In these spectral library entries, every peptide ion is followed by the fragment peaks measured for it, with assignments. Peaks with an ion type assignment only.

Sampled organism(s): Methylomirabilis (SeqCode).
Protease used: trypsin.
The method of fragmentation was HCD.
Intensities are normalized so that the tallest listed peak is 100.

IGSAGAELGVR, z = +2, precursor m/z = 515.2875
916.4832/100% y10
701.3926/94% y7
171.1117/50% b2
175.1177/41% y1
444.2917/40% y4
859.4616/35% y9
772.4307/30% y8
240.1329/26% b3-18
131.0805/25% SA-28 internal
644.3714/24% y6
331.2071/23% y3
573.3336/23% y5
258.1438/19% b3
198.0862/18% GSA-18 internal
143.1168/17% a2
314.1806/13% y3-17
898.4739/12% y10-18
427.2654/11% y4-17
216.0964/10% GSA internal
159.0756/10% SA internal
129.1011/10% GV-28 internal
129.0649/9% AG internal
258.1071/9% GAE internal
158.0914/8% y1-17
201.0863/6% AE internal
145.0602/5% GS internal
157.0958/5% GV internal
311.1704/4% b4-18
257.1621/4% y2-17
841.4509/4% y9-18
273.1190/4% GSAG internal
371.1935/4% GAEL internal
274.1865/4% y2
200.1027/3% AGA internal
329.1455/3% AGAE internal
300.1531/3% ELG internal
449.7380/3% y10-18^2
Estimated confidence: 99%

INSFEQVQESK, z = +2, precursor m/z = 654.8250
228.1342/100% b2
1081.5098/67% y9
234.1444/64% y2
590.3120/56% y5
491.2458/56% y4
994.4810/47% y8
147.1127/46% y1
129.1017/44% y1-18
473.2346/38% y4-18
120.0804/34% F immonium
363.1880/32% y3
211.1082/30% b2-17
357.1764/29% EQV internal
345.1776/27% y3-18
Estimated confidence: 99%